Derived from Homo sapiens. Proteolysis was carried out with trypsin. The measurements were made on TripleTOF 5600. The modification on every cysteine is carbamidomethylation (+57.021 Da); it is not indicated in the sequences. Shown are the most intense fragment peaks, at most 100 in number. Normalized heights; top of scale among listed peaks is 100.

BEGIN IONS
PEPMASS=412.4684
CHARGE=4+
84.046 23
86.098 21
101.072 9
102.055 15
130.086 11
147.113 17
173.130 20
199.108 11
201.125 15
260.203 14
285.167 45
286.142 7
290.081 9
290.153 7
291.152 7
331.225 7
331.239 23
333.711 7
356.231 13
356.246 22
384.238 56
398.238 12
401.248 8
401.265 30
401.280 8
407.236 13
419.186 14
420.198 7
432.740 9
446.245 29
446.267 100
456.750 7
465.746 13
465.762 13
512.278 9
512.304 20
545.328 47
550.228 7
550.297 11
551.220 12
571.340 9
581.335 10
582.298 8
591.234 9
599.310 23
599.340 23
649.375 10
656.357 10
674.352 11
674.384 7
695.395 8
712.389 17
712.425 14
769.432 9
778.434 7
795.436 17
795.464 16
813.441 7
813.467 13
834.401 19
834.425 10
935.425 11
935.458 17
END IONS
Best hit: RQVQSLTCEVDALK
ID confidence: 99%
Not ruled out: none
Mods: only the fixed ones | Error: -0.8 ppm | Explained intensity: 64% | Cleavages seen: 12 of 13 | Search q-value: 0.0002 | From protein: Vimentin (VIM, P08670) | Precursor neutral mass: 1645.844 Da | Stretches of unproven order: R1-Q2
Interpreted peaks: 446.267 = y4, 384.238 = b3, 545.328 = y5, 285.167 = b2, 599.340 = b5, 84.046 = immonium E-H2O, 331.239 = y3, 356.246 = a3, 86.098 = immonium L/I, 512.304 = b4, 173.130 = int SL-CO, 834.401 = y7, 935.458 = y8, 147.113 = y1, 795.436 = b7-H2O, 102.055 = immonium E, 201.125 = int SL, 260.203 = y2, 712.425 = b6, 813.467 = b7, 407.236 = b7++, 398.238 = b7-H2O++, 130.086 = y1-NH3, 656.357 = y6-H2O, 290.081 = int CE, 571.340 = a5, 101.072 = immonium Q, 695.395 = b6-NH3, 582.298 = b5-NH3, 674.384 = y6, 286.142 = int VDA